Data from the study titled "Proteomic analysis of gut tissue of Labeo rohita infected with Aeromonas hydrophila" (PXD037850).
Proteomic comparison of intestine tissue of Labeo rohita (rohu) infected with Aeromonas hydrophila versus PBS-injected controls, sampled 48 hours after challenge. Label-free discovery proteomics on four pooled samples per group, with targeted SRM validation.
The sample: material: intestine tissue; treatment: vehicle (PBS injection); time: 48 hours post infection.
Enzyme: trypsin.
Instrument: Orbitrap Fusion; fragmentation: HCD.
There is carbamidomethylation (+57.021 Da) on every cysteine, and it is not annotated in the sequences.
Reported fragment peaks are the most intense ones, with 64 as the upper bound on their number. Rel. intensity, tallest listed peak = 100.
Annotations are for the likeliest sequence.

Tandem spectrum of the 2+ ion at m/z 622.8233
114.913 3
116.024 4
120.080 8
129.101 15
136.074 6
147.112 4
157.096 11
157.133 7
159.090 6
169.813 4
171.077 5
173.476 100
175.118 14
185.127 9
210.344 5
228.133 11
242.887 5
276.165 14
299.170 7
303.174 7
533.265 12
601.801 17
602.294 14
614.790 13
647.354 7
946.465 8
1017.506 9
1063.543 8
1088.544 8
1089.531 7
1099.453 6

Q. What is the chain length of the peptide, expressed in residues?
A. The peptide is 10 residues long.

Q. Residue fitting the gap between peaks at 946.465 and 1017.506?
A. Observed difference: 71.041. Matching residue: alanine (A). Residue mass: 71.037.

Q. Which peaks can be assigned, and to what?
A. [(129.101, "a1"), (157.096, "b1"), (159.090, "imm. W"), (175.118, "y1"), (228.133, "b2"), (299.170, "b3"), (303.174, "y2"), (533.265, "y4"), (946.465, "y7"), (1017.506, "y8"), (1088.544, "y9")]

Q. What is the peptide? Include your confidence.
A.
* [Carbamyl]-LAANWLTEQR - probable, 90%

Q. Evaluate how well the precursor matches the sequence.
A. From the calculated m/z, 622.8227, an error of +0.9 ppm follows.